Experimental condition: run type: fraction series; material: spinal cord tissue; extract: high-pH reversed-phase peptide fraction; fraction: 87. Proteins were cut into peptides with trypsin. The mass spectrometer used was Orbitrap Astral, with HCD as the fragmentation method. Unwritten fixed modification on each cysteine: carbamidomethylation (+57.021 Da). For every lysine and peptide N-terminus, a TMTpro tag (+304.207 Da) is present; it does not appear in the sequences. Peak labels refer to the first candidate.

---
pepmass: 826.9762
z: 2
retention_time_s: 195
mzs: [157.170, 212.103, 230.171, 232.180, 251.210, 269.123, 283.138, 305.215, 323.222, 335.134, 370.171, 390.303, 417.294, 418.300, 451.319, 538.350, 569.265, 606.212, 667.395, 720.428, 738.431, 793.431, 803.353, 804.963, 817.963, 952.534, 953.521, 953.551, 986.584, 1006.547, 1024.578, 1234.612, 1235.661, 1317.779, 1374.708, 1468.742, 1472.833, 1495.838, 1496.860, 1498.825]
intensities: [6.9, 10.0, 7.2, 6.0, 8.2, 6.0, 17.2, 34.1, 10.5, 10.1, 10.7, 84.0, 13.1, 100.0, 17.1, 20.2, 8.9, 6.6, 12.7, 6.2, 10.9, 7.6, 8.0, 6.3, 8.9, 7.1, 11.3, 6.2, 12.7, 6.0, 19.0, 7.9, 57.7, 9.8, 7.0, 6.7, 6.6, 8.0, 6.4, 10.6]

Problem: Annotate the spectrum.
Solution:
y1 451.319
y2 538.350
y3 667.395
y4 738.431
y6 953.521
y7 1024.578
y9 1235.661
b1 418.300
y4-H2O 720.428
y7-H2O 1006.547
a1 390.303
parent-H2O++ 817.963
int PN 212.103
int PNA 283.138
int PNAS 370.171
int PNASQA 569.265
intact tag 305.215

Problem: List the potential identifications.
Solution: IPNASQAESK [0.99]

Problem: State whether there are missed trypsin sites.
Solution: None.

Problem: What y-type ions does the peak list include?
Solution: y1, y2, y3, y4, y6, y7 and y9.

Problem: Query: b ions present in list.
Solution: b1.